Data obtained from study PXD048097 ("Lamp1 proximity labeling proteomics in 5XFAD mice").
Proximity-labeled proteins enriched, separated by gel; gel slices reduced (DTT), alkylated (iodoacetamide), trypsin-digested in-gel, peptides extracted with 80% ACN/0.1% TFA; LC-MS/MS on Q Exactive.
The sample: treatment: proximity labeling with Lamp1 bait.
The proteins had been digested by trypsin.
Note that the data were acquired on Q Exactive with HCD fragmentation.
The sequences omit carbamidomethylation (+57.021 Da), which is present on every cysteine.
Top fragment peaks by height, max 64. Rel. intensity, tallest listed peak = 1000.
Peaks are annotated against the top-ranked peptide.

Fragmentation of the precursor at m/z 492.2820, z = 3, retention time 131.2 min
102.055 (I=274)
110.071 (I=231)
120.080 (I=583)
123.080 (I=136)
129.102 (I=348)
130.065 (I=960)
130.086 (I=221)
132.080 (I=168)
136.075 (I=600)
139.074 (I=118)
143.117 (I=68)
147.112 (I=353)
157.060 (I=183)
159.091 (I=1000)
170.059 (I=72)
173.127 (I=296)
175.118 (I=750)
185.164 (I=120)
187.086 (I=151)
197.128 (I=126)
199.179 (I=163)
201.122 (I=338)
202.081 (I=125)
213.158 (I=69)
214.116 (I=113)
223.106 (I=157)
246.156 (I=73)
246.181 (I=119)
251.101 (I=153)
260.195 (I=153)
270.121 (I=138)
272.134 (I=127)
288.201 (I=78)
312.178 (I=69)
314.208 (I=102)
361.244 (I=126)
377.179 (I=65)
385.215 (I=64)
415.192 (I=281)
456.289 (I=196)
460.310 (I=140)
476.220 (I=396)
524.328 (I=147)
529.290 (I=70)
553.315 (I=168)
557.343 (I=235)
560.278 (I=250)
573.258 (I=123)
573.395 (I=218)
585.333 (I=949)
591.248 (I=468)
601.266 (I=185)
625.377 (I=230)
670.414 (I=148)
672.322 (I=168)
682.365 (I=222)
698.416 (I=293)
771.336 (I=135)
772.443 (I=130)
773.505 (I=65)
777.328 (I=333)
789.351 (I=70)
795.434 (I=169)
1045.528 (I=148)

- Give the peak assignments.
  E immonium 102.06
y1-H2O+ 129.10
y1-NH3+ 130.09
y1+ 147.11
W immonium 159.09
y2+ 260.20
y3+ 361.24
b3+ 415.19
y4+ 460.31
y5+ 573.40
b4+ 601.27
b6-H2O+ 771.34
y7+ 773.51
b6+ 789.35

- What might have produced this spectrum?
  1. REEWTSLLVTIK (near certain, 99%)

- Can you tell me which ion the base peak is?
  That peak, m/z 159.091, is W immonium: the immonium ion of tryptophan.

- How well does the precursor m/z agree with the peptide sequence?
  Theoretical m/z = 492.2803, thus error = +3.4 ppm.

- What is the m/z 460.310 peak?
  The ion y4+ gives the peak at m/z 460.310; it corresponds to the last 4 residues (VTIK), charge 1+.

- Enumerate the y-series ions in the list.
  y1, y2, y3, y4, y5 and y7.